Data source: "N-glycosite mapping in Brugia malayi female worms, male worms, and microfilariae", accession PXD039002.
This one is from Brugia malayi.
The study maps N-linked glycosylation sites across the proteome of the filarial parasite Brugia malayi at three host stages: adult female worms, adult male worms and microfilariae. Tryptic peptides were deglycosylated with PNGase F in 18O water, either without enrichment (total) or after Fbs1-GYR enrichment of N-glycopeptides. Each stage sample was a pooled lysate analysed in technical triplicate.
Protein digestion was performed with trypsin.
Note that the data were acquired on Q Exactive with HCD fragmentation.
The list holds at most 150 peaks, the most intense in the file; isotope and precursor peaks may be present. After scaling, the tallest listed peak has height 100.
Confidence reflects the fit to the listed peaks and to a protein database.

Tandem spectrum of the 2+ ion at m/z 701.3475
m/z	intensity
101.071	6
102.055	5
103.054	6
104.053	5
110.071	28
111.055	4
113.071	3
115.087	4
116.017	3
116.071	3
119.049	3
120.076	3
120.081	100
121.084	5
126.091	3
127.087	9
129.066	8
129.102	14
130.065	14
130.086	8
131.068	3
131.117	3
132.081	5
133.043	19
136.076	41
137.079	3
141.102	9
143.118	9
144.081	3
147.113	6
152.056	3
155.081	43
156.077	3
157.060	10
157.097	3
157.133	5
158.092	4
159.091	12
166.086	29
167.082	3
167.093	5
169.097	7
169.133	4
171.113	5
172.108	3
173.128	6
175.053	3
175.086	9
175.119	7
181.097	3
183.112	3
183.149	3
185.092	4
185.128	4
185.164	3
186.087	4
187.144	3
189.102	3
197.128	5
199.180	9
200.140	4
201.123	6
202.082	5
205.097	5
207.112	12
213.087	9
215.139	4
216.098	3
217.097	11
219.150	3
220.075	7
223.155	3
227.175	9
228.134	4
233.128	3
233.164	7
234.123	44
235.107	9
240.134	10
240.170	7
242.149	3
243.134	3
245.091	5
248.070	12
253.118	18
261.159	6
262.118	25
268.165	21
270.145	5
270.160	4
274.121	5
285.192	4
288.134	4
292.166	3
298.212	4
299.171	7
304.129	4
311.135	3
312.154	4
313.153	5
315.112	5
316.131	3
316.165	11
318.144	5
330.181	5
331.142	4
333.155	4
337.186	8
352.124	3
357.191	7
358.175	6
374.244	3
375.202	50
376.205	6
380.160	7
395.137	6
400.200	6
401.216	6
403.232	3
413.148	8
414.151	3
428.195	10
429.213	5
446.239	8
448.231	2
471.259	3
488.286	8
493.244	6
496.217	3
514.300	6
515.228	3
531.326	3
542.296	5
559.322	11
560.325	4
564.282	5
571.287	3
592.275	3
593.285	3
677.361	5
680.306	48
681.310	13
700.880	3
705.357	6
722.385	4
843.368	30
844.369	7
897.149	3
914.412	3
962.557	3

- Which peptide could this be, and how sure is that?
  {"NFLLAYPGLC[Carbamidomethyl]SF": "99%"}

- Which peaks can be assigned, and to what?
  166.086 → y1 +F
253.118 → y2 +S
413.148 → y3 +C[Carbamidomethyl]
680.306 → y6 +PGL
843.368 → y7 +Y
914.412 → y8 +A
262.118 → b2 +NF
375.202 → b3 +L
488.286 → b4 +L
559.322 → b5 +A
722.385 → b6 +Y
235.107 → y2-H2O
395.137 → y3-H2O
245.091 → b2-NH3
357.191 → b3-H2O
358.175 → b3-NH3
471.259 → b4-NH3
542.296 → b5-NH3
705.357 → b6-NH3
234.123 → a2
531.326 → a5
127.087 → internal PG-CO
143.118 → internal GL-CO
155.081 → internal PG
157.133 → internal LA-CO
171.113 → internal GL
185.128 → internal LA
199.180 → internal LL-CO
220.075 → internal C[Carbamidomethyl]S-CO
227.175 → internal LL
233.164 → internal FL-CO
248.070 → internal C[Carbamidomethyl]S
261.159 → internal FL
268.165 → internal PGL
274.121 → internal LC[Carbamidomethyl]
298.212 → internal LLA
318.144 → internal YPG
331.142 → internal GLC[Carbamidomethyl]
374.244 → internal FLL
428.195 → internal PGLC[Carbamidomethyl]
515.228 → internal PGLC[Carbamidomethyl]S
120.081 → imm F
133.043 → imm C(cam)
136.076 → imm Y
121.084 → imm F M+1
137.079 → imm Y M+1
376.205 → b3 M+1
414.151 → y3 M+1
560.325 → b5 M+1
681.310 → y6 M+1
844.369 → y7 M+1